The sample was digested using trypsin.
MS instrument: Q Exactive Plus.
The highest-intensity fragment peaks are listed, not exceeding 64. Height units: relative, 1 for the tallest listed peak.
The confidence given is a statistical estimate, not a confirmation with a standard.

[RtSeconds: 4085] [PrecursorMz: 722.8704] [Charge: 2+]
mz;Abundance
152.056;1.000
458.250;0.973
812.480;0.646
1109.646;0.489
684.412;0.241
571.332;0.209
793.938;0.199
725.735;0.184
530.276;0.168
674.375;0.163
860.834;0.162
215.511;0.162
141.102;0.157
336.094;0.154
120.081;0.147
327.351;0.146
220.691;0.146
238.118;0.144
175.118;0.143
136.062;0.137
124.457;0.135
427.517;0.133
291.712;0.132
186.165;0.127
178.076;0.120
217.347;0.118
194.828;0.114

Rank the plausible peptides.
  PAS(+79.97)PSLQLLPWR, 99%

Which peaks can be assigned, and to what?
175.118 is y1, 458.250 is y3, 571.332 is y4, 684.412 is y5, 812.480 is y6, 1109.646 is y9, 336.094 is b3, 238.118 is b3-H3PO4, 141.102 is a2

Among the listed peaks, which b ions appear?
b3.

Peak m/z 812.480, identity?
The ion y6 gives the peak at m/z 812.480; it corresponds to the last 6 residues (QLLPWR), charge 1+.